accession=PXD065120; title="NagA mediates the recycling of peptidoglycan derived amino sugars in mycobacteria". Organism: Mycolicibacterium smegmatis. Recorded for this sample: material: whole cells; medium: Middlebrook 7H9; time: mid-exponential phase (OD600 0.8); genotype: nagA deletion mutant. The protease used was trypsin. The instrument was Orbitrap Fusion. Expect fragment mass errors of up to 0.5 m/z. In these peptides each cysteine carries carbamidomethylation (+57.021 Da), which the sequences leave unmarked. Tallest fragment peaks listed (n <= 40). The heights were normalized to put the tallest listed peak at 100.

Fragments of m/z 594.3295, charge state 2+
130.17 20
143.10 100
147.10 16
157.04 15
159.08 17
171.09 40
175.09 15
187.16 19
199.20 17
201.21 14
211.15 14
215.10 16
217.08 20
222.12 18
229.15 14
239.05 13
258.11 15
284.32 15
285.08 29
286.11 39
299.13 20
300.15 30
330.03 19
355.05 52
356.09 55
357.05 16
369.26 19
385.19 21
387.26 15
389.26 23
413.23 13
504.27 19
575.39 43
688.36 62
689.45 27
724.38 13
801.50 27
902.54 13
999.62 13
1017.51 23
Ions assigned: y1+ at 147.10 | y3+ at 389.26 | y4+ at 504.27 | y5+ at 575.39 | y6+ at 688.36 | y7+ at 801.50 | y8+ at 902.54 | y9+ at 1017.51 | b2+ at 171.09 | b3+ at 286.11 | b4+ at 387.26 | b4-H2O+ at 369.26 | a2+ at 143.10 | a3+ or y2-H2O+ at 258.11 | y6+ isotope at 689.45
Peptide: GLDTLLADLEK 0.99
Molecular formula: C52H90N12O19 | Matched intensity: 49% | Cleavages seen: 8 of 10 | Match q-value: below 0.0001 | Protein: ABC transporter related protein (MSMEI_3059, I7FLC5) | Position in protein: 91-101